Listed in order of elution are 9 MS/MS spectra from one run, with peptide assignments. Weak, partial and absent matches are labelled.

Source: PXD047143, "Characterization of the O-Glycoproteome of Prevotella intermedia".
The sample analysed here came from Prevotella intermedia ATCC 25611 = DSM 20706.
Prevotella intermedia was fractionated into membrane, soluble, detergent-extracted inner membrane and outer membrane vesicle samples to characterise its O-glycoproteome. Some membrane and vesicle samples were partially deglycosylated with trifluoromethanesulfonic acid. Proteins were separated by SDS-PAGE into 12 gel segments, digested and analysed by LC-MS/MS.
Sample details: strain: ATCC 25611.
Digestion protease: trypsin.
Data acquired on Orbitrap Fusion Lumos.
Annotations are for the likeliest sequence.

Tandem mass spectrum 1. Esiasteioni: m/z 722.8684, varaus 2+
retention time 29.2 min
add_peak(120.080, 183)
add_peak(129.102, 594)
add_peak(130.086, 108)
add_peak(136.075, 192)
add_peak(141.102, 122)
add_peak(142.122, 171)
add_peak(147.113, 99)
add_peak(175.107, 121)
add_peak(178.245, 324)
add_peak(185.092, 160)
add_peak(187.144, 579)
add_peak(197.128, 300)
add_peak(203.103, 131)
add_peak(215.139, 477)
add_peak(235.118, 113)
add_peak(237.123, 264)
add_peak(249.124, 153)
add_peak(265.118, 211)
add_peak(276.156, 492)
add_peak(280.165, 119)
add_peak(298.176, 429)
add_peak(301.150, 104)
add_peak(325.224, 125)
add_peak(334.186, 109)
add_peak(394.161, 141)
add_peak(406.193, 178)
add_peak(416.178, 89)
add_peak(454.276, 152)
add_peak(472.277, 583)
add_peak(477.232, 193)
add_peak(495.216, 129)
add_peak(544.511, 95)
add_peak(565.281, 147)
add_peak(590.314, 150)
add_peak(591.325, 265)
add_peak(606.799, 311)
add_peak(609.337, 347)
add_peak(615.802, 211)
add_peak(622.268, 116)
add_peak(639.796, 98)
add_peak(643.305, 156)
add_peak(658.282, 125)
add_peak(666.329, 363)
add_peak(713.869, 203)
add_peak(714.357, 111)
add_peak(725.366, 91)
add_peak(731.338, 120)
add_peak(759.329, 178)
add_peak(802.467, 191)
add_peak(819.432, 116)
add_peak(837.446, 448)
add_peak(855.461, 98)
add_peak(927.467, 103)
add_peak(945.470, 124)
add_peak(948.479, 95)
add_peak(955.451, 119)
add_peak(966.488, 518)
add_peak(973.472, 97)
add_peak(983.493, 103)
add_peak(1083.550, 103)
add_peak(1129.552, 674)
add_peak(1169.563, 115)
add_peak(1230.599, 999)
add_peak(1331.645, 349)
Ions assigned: y2 +KE at 276.156, y4 +PV at 472.277, y5 +H at 609.337, y7 +LD at 837.446, y8 +E at 966.488, y9 +Y at 1129.552, y9++ at 565.281, y10 +T at 1230.599, y10++ at 615.802, y11 +T at 1331.645, y11++ at 666.329, b2 +IT at 215.139, b8 at 973.472, y5-H2O at 591.325, y7-H2O at 819.432, y8-H2O at 948.479, y10-H2O++ at 606.799, b2-H2O at 197.128, b3-H2O at 298.176, b8-H2O at 955.451, a2 at 187.144, a8 at 945.470, prec-H2O++ at 713.869, prec-NH3++ at 714.357, TT-CO internal at 175.107, TT-H2O internal at 185.092, TT internal at 203.103, HP internal at 235.118, TY-CO internal at 237.123, TY internal at 265.118, PVK internal at 325.224, HPV internal at 334.186, TYE internal at 394.161, ELDH internal at 495.216, imm(Y) at 136.075
Interpretation: ITTYELDHPVKE, probability 99%
Formula: C65H101N15O22
Calculated mass: 1443.7246 Da
Explained intensity: 69%
Cleavage: one end was not made by the enzyme

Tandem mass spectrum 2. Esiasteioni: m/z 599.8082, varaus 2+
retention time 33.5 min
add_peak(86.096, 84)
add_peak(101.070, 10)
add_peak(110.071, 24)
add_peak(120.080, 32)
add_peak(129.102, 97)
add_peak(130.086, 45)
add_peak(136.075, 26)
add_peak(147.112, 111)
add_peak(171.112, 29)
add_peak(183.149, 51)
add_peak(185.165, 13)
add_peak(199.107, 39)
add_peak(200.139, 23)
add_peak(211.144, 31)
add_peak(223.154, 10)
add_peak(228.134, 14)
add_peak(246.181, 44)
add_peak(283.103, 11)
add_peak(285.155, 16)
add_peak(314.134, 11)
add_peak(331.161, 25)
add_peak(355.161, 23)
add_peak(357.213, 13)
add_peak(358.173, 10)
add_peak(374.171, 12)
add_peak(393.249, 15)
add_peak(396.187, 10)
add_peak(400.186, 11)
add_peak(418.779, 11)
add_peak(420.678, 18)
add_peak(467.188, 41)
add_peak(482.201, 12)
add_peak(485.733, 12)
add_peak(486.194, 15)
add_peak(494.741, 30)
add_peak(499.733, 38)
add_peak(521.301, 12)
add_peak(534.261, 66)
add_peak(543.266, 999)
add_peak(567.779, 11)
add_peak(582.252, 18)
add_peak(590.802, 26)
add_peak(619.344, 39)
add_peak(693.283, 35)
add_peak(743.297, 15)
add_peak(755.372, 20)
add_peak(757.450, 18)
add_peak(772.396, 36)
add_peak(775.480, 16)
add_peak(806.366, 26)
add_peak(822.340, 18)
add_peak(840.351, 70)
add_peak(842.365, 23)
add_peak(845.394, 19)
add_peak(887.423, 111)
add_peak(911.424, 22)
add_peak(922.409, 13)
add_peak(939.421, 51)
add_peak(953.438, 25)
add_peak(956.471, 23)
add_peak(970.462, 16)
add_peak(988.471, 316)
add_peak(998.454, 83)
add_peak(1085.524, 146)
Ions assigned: y1 +K at 147.112, y2 +V at 246.181, y3 +F at 393.249, y5 +PE at 619.344, y6 +H(ox) at 772.396, y7 +D at 887.423, y8 +T at 988.471, y8++ at 494.741, y9 +P at 1085.524, y9++ at 543.266, b2 +IP at 211.144, b7 at 806.366, b8 +F at 953.438, y1-H2O at 129.102, y1-NH3 at 130.086, y6-NH3 at 755.372, y8-H2O at 970.462, y8-H2O++ at 485.733, y9-H2O++ at 534.261, a2 at 183.149, prec-H2O++ at 590.802, PT-CO internal at 171.112, PT internal at 199.107, PTD internal at 314.134, PEF internal at 374.171, PTDH(ox) internal at 467.188, PTDH(ox)PE internal at 693.283, imm(L/I) at 86.096, imm(H) at 110.071, imm(F) at 120.080
Interpretation: IPTDH(ox)PEFVK, probability 75% or something unlisted, probability 25%

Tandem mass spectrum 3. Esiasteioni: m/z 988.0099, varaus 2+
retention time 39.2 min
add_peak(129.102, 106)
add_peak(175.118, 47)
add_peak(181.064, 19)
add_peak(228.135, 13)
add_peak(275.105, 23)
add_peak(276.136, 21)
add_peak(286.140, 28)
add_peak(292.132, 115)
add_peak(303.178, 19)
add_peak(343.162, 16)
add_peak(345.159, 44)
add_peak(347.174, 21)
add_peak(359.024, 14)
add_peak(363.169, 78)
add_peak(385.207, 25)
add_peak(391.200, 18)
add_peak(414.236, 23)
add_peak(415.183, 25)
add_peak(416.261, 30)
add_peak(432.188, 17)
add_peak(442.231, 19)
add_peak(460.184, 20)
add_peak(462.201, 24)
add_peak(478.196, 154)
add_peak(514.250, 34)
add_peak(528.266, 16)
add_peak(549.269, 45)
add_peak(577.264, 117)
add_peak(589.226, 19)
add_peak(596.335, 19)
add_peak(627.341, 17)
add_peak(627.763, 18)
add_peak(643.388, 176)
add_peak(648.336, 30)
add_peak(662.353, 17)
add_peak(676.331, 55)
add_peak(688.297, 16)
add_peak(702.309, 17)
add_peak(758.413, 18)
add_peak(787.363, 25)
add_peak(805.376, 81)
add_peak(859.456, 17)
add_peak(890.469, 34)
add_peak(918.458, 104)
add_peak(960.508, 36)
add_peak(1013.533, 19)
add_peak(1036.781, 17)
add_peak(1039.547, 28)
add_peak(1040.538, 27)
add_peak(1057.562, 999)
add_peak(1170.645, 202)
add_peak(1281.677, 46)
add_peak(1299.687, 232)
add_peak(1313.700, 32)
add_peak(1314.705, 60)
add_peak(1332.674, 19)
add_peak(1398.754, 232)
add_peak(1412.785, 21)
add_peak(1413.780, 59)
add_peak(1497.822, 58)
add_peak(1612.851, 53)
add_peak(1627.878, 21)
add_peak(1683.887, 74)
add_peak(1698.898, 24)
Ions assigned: y1 +R at 175.118, y3 +GA at 303.178, y4 +L at 416.261, y6 +VQ at 643.388, y7 +D at 758.413, y8 +T at 859.456, y9 +T at 960.508, y10 +P at 1057.562, y11 +I at 1170.645, y12 +E at 1299.687, y13 +V at 1398.754, y14 +V at 1497.822, y15 +D at 1612.851, y16 +A at 1683.887, b2 +M(diox)K at 292.132, b3 +A at 363.169, b4 +D at 478.196, b5 +V at 577.264, b6 +V at 676.331, b7 +E at 805.376, b8 +I at 918.458, y10-H2O at 1039.547, y10-NH3 at 1040.538, y12-H2O at 1281.677, b2-NH3 at 275.105, b3-H2O at 345.159, b4-H2O at 460.184, b7-H2O at 787.363, a5 at 549.269, a6 at 648.336, a8 at 890.469, VQ internal at 228.135, ADV internal at 286.140, DVQ internal at 343.162, ADVV internal at 385.207, KADV internal at 414.236, PTTD internal at 415.183, PTTDV internal at 514.250
Interpretation: M(diox)KADVVEIPTTDVQLGAR, probability 75% or something unlisted, probability 25%

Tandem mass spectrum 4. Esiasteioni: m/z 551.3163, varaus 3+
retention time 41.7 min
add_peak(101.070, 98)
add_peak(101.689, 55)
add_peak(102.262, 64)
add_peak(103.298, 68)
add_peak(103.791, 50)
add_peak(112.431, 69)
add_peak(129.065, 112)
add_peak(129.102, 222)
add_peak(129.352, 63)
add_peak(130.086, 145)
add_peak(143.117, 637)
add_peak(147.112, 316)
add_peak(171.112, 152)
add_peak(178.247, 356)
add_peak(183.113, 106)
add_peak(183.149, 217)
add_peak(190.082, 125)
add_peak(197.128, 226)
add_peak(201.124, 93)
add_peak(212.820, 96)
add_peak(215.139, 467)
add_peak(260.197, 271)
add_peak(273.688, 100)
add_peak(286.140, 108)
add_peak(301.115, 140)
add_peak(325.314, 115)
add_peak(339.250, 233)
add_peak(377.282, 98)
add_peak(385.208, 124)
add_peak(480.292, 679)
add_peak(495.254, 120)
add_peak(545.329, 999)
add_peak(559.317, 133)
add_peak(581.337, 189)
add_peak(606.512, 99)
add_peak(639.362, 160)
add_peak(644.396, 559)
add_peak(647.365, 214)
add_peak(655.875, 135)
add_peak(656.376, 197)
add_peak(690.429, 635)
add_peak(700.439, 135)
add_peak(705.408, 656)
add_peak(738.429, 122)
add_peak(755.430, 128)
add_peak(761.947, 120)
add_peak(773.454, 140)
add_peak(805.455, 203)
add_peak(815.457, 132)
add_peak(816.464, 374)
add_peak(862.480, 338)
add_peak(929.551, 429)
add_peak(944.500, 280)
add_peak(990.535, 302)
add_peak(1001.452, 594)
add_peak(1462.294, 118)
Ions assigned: y1 +K at 147.112, y2 +L at 260.197, y5 +GDL at 545.329, y6 +V at 644.396, y9 +N(deam)GQ at 944.500, y12++ +RPI at 655.875, y13++ +V at 705.408, y14++ +I at 761.947, y1-H2O at 129.102, y1-NH3 at 130.086, y7-NH3 at 755.430, y12-NH3++ at 647.365, b4-H2O at 480.292, b6-H2O at 690.429, b7-H2O at 805.455, b8-H2O at 862.480, b9-H2O at 990.535, a2 at 215.139, IN(deam)G internal at 286.140, N(deam)GQ internal at 301.115, VGDL internal at 385.208, imm(Q) at 101.070, y12++ 13C at 656.376
Interpretation: EIVRPIN(deam)GQVGDLLK, probability 98%
Formula: C73H126N20O23
Calculated mass: 1650.9305 Da
Explained intensity: 56%

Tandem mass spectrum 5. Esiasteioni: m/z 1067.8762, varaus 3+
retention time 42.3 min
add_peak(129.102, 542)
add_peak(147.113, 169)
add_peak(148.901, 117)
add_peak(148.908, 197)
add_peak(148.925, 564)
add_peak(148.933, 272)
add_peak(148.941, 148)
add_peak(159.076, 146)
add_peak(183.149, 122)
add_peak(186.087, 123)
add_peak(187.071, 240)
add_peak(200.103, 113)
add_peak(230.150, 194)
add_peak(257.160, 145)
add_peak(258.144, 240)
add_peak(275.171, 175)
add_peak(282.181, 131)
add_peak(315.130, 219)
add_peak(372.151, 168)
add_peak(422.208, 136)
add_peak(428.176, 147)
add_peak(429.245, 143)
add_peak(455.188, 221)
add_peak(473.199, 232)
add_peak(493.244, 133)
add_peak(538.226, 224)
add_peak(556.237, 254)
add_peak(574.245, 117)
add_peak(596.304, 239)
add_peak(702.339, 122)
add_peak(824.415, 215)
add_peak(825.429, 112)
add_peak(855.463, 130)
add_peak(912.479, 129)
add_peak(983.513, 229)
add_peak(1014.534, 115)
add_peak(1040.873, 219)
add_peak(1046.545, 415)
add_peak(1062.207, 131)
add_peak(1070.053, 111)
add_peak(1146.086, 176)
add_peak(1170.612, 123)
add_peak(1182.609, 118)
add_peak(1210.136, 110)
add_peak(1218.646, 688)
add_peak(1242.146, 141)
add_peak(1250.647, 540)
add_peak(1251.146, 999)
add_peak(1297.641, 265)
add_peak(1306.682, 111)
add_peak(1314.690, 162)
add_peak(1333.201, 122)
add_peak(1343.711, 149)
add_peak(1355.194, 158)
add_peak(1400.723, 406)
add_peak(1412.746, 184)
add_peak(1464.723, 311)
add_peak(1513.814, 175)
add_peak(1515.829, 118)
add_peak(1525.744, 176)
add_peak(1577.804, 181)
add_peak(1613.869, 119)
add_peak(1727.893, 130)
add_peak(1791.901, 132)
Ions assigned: y1 +K at 147.113, y2 +Q at 275.171, y3 +M(ox) at 422.208, y4 +A at 493.244, y13 at 1464.723, y14 +L at 1577.804, y16 +DV at 1791.901, y23++ at 1250.647, y24++ +K at 1314.690, b2 +N(deam)A at 187.071, b3 +Q at 315.130, b4 +G at 372.151, b5 +T at 473.199, b6 +T at 574.245, b7 +K at 702.339, b9 +PI at 912.479, b10 +A at 983.513, b12 +QA at 1182.609, b13 +D at 1297.641, b15 +ID at 1525.744, b26++ at 1355.194, y1-H2O at 129.102, y2-H2O at 257.160, y2-NH3 at 258.144, y4-CH4SO at 429.245, y12-CH4SO at 1343.711, y13-CH4SO at 1400.723, y14-CH4SO at 1513.814, y16-CH4SO at 1727.893, y23-CH4SO++ at 1218.646, b5-H2O at 455.188, b6-H2O at 556.237, a2 at 159.076, prec-CH4SO+++ at 1046.545, prec-NH3+++ at 1062.207, PIA internal at 282.181, PIAQAD internal at 596.304, y23++ 13C at 1251.146
Interpretation: N(deam)AQGTTKPIAQADIDVLGGQFRPVTEAM(ox)QK, probability 85% or NAQ(deam)GTTKPIAQADIDVLGGQFRPVTEAM(ox)QK, probability 10%
Formula: C137H225N39O47S
Calculated mass: 3200.6136 Da
Explained intensity: 68%

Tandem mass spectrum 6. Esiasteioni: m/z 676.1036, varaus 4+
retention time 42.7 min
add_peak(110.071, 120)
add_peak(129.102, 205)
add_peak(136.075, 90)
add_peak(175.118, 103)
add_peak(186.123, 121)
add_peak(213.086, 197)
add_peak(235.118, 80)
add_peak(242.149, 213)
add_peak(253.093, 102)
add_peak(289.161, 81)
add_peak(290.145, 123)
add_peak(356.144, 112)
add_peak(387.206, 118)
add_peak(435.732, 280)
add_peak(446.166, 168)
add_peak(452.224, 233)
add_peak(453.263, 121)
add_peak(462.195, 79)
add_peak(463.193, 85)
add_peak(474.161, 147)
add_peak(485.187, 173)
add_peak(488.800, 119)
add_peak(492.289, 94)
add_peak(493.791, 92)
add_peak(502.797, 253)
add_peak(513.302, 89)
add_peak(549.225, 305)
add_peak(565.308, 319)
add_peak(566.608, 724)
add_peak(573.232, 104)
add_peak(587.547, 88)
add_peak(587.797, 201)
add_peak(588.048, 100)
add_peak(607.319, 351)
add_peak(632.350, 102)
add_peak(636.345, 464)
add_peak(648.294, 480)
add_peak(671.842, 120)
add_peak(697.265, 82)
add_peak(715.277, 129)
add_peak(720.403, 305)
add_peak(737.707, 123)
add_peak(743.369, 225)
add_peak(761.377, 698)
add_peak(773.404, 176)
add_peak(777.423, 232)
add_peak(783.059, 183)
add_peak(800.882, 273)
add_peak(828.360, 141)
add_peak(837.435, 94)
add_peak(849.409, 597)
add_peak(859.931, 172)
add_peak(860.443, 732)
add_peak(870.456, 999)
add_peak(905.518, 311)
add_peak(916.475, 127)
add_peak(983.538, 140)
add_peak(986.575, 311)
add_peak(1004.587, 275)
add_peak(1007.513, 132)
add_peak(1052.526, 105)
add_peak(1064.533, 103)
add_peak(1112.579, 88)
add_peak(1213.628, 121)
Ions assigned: y1 +R at 175.118, y3 +GG at 289.161, y4 +Y at 452.224, y5 +L at 565.308, y6 +A at 636.345, y7 +H at 773.404, y7++ at 387.206, y8 +P at 870.456, y8++ at 435.732, y9 +L at 983.538, y10 +E at 1112.579, y11 +T at 1213.628, y12++ +E at 671.842, y13++ +E(me) at 743.369, y14++ +D at 800.882, y15++ +P at 849.409, y15+++ at 566.608, y21+++ at 783.059, b3 +AGL at 242.149, b5 +LH at 492.289, b6 +D at 607.319, b7 +I at 720.403, b8 +G at 777.423, b9 +K at 905.518, b9++ at 453.263, b10 +V at 1004.587, b10++ at 502.797, b16++ at 859.931, b17++ +L at 916.475, b10-H2O at 986.575, b10-H2O++ at 493.791, GK internal at 186.123, PD internal at 213.086, PH internal at 235.118, HD internal at 253.093, PDE(me) internal at 356.144, PDE(me)E internal at 485.187, PDE(me)ETE internal at 715.277, imm(H) at 110.071, imm(Y) at 136.075
Interpretation: AGLLHDIGKVPDE(me)ETELPHALYGGR, probability 80% or AGLLHDIGKVPDEE(me)TELPHALYGGR, probability 10%
Protein match: Ribonuclease Y (rny, A0A2M8TSH2)

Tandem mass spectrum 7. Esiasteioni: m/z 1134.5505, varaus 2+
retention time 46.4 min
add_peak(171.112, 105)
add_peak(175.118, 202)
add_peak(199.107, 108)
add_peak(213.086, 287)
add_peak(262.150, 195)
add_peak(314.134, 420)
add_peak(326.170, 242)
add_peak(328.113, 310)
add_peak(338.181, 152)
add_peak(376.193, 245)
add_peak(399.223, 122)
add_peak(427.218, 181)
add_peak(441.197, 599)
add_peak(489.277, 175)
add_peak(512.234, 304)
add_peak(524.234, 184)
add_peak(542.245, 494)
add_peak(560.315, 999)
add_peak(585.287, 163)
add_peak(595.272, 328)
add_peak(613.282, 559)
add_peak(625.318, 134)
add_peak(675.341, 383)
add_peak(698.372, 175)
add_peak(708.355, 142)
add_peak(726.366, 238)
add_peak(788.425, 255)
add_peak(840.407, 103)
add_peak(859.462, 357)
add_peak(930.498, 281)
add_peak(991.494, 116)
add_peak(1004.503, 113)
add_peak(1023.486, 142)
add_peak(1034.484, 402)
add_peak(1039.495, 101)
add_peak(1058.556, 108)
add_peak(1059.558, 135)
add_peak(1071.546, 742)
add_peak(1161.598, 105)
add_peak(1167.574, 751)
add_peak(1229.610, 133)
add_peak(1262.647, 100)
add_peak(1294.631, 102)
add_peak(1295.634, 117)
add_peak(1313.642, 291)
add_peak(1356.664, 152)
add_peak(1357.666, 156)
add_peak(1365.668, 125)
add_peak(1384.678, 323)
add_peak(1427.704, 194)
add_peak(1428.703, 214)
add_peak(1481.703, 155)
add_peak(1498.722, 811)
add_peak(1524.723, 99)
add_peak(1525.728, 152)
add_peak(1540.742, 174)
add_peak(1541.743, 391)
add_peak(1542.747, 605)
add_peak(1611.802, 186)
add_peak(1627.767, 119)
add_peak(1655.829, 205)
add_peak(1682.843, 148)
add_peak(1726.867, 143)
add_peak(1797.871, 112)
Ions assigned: y1 +R at 175.118, y2 +S at 262.150, y3 +N at 376.193, y4 +L at 489.277, y5 +A at 560.315, y6 +D at 675.341, y11 at 1229.610, y12 +Q at 1357.666, y13 +A at 1428.703, y14 +N at 1542.747, y15 +I at 1655.829, y16 +A at 1726.867, b2 +TP at 199.107, b3 +D at 314.134, b4 +L at 427.218, b5 +D at 542.245, b6 +A at 613.282, b7 +I at 726.366, b8 +N at 840.407, b10 +AQ at 1039.495, y14-H2O at 1524.723, b5-H2O at 524.234, b6-H2O at 595.272, b7-H2O at 708.355, a2 at 171.112, a4 at 399.223, a6 at 585.287, a7 at 698.372, PD internal at 213.086, PDL internal at 326.170, PDLD internal at 441.197, PDLDA internal at 512.234, PDLDAI internal at 625.318, y14-H2O 13C at 1525.728
Interpretation: TPDLDAINAQHQAAFDALNSR, probability 75% or something unlisted, probability 25%

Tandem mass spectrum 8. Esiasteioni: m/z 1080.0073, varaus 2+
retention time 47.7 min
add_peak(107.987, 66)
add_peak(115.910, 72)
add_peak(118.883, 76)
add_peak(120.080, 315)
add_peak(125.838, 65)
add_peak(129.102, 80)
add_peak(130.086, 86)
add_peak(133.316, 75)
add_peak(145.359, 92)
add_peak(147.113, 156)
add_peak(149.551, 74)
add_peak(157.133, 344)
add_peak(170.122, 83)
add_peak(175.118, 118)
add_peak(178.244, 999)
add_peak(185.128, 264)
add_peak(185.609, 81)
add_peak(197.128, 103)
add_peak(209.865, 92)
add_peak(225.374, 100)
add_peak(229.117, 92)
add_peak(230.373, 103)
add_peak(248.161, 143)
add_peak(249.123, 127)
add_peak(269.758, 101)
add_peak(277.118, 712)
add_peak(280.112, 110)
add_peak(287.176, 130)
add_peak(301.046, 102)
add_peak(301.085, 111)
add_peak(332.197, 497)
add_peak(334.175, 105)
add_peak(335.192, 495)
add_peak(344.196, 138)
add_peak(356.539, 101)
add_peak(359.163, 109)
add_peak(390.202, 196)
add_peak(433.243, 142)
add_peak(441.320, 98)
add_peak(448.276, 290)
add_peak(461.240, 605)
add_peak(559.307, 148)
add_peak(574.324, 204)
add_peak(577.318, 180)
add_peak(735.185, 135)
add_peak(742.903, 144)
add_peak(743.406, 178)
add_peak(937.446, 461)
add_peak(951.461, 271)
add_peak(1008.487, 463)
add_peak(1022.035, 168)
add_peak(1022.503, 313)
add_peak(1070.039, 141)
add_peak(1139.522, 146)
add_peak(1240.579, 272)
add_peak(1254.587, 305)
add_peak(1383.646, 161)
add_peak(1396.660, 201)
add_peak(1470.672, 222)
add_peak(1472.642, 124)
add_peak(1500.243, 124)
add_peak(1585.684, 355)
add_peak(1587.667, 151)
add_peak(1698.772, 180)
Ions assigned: y1 +K at 147.113, y2 +T at 248.161, y3 +S at 335.192, y4 +I at 448.276, y5 +E at 577.318, y9 at 937.446, y10 +A at 1008.487, y11 +M at 1139.522, y12 +T at 1240.579, y13 +E(me) at 1383.646, y14 +S at 1470.672, y15 +D at 1585.684, y16 +I at 1698.772, b2 +AI at 185.128, b3 +F at 332.197, b4 +E at 461.240, b5 +I at 574.324, y1-H2O at 129.102, y1-NH3 at 130.086, y5-H2O at 559.307, a2 at 157.133, a4 at 433.243, ID internal at 229.117, FE-CO internal at 249.123, FE internal at 277.118, IFE internal at 390.202, imm(F) at 120.080
Interpretation: AIFEIDSE(me)TMAGSSEEISTK, probability 85% or something unlisted, probability 15%
Formula: C91H147N21O37S
Calculated mass: 2157.9987 Da
Explained intensity: 57%

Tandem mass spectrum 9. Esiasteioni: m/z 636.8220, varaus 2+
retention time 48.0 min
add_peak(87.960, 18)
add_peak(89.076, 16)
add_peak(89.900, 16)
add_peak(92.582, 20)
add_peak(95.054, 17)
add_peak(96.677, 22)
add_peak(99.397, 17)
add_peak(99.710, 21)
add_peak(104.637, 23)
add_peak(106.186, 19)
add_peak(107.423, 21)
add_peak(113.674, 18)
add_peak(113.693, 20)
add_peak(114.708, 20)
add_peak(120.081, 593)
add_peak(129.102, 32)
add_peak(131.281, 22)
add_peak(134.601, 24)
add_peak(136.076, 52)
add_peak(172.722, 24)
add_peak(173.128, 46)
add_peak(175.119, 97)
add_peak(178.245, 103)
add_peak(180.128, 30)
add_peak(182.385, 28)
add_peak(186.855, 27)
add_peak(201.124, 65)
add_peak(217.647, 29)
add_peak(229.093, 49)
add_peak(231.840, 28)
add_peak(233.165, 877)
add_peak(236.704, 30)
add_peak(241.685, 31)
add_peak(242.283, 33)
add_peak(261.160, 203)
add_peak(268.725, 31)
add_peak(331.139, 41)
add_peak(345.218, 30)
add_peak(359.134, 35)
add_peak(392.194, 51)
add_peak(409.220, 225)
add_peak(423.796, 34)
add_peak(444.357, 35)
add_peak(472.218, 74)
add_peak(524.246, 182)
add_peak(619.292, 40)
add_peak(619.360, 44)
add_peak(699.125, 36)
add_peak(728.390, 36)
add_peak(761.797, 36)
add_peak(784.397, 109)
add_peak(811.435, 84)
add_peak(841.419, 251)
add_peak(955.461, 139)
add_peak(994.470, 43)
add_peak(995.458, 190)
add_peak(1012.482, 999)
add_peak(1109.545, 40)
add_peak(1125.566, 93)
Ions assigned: y1 +R at 175.119, y3 +SF at 409.220, y4 +D at 524.246, y6 +FI at 784.397, y7 +G at 841.419, y8 +N at 955.461, y9 +G at 1012.482, y10 +L at 1125.566, b2 +FL at 261.160, y3-NH3 at 392.194, y9-H2O at 994.470, y9-NH3 at 995.458, b5-NH3 at 472.218, b6-NH3 at 619.292, a2 at 233.165, GNG internal at 229.093, imm(F) at 120.081
Interpretation: FLGNGFIDSFR, probability 99%
Formula: C60H85N15O16
Calculated mass: 1271.6299 Da
Explained intensity: 76%
Protein match: Exodeoxyribonuclease III (xth, A0A0H5B0A6)
Cleavage: one end was not made by the enzyme